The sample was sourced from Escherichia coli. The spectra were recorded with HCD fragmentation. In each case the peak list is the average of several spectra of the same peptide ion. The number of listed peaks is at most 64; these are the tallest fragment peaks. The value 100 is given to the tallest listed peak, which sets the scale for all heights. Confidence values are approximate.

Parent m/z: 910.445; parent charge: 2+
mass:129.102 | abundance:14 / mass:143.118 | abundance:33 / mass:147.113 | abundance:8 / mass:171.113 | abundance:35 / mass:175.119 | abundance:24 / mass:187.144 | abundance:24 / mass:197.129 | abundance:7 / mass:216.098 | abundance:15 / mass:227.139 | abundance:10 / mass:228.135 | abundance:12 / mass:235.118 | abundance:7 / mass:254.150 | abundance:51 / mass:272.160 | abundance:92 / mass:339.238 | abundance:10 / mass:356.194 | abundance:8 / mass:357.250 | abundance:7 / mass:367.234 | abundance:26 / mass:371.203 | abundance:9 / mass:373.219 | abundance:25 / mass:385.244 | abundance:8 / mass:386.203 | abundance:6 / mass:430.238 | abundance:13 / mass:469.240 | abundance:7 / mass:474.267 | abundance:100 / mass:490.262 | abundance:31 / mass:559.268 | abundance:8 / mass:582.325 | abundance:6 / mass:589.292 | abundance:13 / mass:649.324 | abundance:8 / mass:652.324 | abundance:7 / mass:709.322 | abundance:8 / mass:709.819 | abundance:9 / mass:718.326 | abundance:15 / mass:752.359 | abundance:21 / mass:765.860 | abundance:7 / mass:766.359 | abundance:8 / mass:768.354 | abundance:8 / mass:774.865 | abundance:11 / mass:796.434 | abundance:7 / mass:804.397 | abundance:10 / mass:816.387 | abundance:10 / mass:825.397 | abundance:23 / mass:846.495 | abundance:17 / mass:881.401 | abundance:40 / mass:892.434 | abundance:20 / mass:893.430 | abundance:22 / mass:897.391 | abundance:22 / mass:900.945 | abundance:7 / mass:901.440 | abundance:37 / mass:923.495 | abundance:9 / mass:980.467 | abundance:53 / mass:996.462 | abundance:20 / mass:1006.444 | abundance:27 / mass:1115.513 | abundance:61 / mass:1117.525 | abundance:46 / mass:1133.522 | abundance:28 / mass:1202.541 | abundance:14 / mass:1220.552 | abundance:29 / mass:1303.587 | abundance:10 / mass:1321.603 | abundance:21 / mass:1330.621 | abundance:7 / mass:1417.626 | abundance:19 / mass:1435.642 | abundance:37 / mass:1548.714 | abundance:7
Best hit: GITINTS[Oxidation]HVEYDTPTR
ID confidence: confident, 99%
PTMs: oxidation on S7 | Formula: C77H122N22O29 | Calculated monoisotopic mass: 1818.8748 Da | Stretches of unproven order: G1-I2, P14-T15
Fragment assignments: 143.118 a2, 171.113 b2, 175.119 y1, 216.098 internal-NT, 228.135 internal-IN, 254.150 b3-H2O, 272.160 b3, 356.194 y3-NH3, 357.250 a4, 367.234 b4-H2O, 373.219 y3, 385.244 b4, 474.267 y4, 559.268 y9++, 582.325 b6-H2O, 589.292 y5, 709.322 y12-H2O++, 709.819 y12-NH3++, 718.326 y12++, 752.359 y6, 765.860 y13-H2O++, 766.359 y13-NH3++, 774.865 y13++, 816.387 y14-H2O++, 825.397 y14++, 881.401 y7, 901.440 precursor-H2O++, 980.467 y8, 1117.525 y9, 1202.541 y10-H2O, 1220.552 y10, 1303.587 y11-H2O, 1321.603 y11, 1417.626 y12-H2O, 1435.642 y12, 1548.714 y13